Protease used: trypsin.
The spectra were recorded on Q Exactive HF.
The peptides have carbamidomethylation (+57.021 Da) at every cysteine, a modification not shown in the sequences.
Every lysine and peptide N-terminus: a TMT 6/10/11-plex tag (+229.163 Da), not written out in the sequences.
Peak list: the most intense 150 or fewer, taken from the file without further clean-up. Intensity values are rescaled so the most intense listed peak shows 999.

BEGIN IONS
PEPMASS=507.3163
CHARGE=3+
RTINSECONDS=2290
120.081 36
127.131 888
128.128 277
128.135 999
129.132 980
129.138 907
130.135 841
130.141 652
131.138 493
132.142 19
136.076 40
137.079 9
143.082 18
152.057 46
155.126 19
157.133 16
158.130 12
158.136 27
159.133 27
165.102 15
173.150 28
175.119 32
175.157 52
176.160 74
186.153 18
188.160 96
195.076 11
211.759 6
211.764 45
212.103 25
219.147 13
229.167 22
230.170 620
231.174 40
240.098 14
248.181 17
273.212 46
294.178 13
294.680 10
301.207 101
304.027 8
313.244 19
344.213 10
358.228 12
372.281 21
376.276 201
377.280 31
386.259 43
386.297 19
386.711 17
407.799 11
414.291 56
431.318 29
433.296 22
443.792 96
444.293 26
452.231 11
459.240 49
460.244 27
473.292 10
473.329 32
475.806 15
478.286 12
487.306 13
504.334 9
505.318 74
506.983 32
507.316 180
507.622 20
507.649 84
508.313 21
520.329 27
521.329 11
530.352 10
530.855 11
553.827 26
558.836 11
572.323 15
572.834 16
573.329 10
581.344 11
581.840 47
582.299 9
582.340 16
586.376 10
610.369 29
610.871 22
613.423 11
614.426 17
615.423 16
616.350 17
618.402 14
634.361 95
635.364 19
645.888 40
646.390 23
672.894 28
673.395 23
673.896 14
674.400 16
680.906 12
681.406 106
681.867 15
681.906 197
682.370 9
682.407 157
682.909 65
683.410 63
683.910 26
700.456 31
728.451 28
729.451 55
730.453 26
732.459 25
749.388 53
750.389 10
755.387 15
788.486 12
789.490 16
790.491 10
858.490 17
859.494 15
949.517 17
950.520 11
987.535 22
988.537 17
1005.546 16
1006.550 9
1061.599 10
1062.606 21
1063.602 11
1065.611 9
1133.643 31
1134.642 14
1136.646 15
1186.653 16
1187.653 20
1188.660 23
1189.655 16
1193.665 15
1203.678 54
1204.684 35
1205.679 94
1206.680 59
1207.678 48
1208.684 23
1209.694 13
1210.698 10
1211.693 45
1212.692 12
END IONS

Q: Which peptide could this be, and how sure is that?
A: ALKDEEK
P(correct): 0.99

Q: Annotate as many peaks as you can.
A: 127.131 tag reporter, 128.128 tag reporter, 128.135 tag reporter, 129.132 tag reporter, 129.138 tag reporter, 130.135 tag reporter, 130.141 tag reporter, 131.138 tag reporter, 132.142 tag reporter iso1, 230.170 cleaved tag, 231.174 cleaved tag iso1, 273.212 a1, 301.207 b1, 376.276 y1, 377.280 y1 iso1, 386.297 a2, 414.291 b2, 443.792 b4 2+, 444.293 b4 2+ iso1, 487.306 y2-H2O, 505.318 y2, 507.316 prec 3+, 507.649 prec 3+ iso1, 553.827 y5 2+, 572.834 b6 2+, 586.376 int(LKD), 610.369 y6 2+, 610.871 y6 2+ iso1, 616.350 y3-H2O, 634.361 y3, 635.364 y3 iso1, 749.388 y4, 750.389 y4 iso1

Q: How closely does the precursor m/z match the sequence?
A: The error is +2.9 ppm relative to the theoretical m/z of 507.3148.

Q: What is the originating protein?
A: Tropomyosin alpha-3 chain (Tpm3, P21107), residues 135 to 141; the same sequence is also encoded elsewhere (other genes: 1).

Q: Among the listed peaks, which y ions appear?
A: y1, y2, y3, y4, y5 and y6.